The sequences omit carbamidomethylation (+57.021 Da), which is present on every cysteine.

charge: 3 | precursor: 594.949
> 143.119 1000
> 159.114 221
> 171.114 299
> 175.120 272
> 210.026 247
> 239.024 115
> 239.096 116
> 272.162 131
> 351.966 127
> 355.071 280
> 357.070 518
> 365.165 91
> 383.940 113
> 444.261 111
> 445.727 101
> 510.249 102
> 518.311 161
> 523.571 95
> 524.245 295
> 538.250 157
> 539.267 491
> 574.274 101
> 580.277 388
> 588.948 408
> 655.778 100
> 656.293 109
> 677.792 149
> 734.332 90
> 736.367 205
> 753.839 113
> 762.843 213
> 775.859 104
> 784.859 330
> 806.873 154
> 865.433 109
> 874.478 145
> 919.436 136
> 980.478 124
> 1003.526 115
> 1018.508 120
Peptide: GITISTAHVEYETPAR and a calcium ion in place of two protons (+37.947 Da), position not fixed by the fragments, probability 40% or another sequence or form, probability 60%
Labelled peaks:
* 175.120 = y1
* 444.261 = y4
* 736.367 = y6
* 656.293 = y11++
* 806.873 = y14++
* 538.250 = y14+++
* 171.114 = b2
* 272.162 = b3
* 524.245 = b10++
* 143.119 = a2
* 588.948 = p-H2O+++

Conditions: The proteins had been digested by trypsin. Mass spectrometer: Q Exactive.